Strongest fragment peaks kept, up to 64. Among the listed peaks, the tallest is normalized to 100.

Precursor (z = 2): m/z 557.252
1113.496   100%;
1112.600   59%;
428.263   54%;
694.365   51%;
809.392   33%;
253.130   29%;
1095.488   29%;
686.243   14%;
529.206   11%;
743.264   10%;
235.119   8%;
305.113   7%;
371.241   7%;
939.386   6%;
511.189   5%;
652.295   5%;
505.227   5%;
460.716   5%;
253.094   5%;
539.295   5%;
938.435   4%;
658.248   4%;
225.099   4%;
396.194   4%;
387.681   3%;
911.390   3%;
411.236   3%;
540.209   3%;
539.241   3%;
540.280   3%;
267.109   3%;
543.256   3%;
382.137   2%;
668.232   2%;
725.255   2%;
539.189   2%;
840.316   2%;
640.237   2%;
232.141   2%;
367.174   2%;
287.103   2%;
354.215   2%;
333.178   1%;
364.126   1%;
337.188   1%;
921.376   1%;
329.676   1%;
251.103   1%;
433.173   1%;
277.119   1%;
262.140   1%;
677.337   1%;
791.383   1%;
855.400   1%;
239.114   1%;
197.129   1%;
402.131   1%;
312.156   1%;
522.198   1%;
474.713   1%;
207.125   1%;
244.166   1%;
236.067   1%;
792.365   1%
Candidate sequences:
1. (fo)-FEDHEGPVR	0.80
2. none of these	0.20
Precursor neutral mass: 1112.489 Da
Ions assigned: [(1113.496, "precursor"), (428.263, "y4"), (694.365, "y6"), (809.392, "y7"), (686.243, "b5"), (743.264, "b6"), (305.113, "b2"), (371.241, "y3"), (939.386, "b8"), (460.716, "y8-H2O^2+"), (253.094, "internal DH"), (539.295, "y5-H2O"), (938.435, "y8"), (658.248, "a5"), (225.099, "internal DH-CO"), (396.194, "y7-H2O^2+"), (911.390, "a8"), (411.236, "y4-NH3"), (540.280, "y5-NH3"), (267.109, "internal HE"), (382.137, "internal EDH"), (668.232, "b5-H2O"), (725.255, "b6-H2O"), (539.189, "b4-H2O"), (840.316, "b7"), (287.103, "b2-H2O"), (354.215, "y3-NH3"), (364.126, "internal EDH-H2O"), (921.376, "b8-H2O"), (277.119, "a2"), (677.337, "y6-NH3"), (791.383, "y7-H2O"), (239.114, "internal HE-CO"), (197.129, "internal PV"), (402.131, "b3-H2O"), (792.365, "y7-NH3")]

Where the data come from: The sample was sourced from Saccharomyces cerevisiae. Conditions of this sample: material: affinity pull-down eluate. The proteins had been digested by trypsin. Data were collected on Orbitrap Fusion Lumos. Multiply charged fragments may be listed at their singly charged m/z, since the data were charge-deconvoluted.